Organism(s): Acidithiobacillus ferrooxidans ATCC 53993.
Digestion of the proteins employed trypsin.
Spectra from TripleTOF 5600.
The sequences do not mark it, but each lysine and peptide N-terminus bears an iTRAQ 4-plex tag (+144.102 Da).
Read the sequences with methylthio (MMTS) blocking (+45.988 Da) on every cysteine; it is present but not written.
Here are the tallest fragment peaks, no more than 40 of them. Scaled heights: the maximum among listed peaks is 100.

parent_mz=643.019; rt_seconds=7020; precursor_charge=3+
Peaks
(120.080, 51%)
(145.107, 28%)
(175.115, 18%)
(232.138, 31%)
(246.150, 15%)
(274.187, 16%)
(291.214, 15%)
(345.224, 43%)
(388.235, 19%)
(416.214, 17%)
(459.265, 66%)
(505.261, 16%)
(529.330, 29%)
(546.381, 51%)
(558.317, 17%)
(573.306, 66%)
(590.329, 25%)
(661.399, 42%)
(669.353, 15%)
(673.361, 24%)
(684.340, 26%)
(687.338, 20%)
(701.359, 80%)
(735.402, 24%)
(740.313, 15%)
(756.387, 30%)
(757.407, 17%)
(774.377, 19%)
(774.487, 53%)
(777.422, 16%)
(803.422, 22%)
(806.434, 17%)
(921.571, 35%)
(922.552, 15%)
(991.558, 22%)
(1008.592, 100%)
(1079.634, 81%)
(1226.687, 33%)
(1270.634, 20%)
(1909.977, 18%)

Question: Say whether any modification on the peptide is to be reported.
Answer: No, none.

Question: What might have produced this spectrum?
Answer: SLNNQFASFIDKVR [99%]

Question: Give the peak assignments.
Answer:
F immonium 120.080
tag ion 145.107
y1 175.115
b1 232.138
y2 274.187
b2 345.224
b3 459.265
y3 546.381
b4 573.306
y4 661.399
y10-NH3++ 669.353
b5-NH3 684.340
b5 701.359
y5 774.487
y6 921.571
y7-NH3 991.558
y7 1008.592
y8 1079.634
y9 1226.687

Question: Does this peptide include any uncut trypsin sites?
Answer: Count: 1. Location: after K12.

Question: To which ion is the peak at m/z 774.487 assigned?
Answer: m/z 774.487: y5, the last 5 residues (IDKVR), charge 1+.

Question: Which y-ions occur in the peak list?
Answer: y1, y2, y3, y4, y5, y6, y7, y8 and y9.

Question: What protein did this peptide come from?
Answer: Keratin, type II cytoskeletal 1 (KRT1, P04264, Homo sapiens), residues 186 to 199.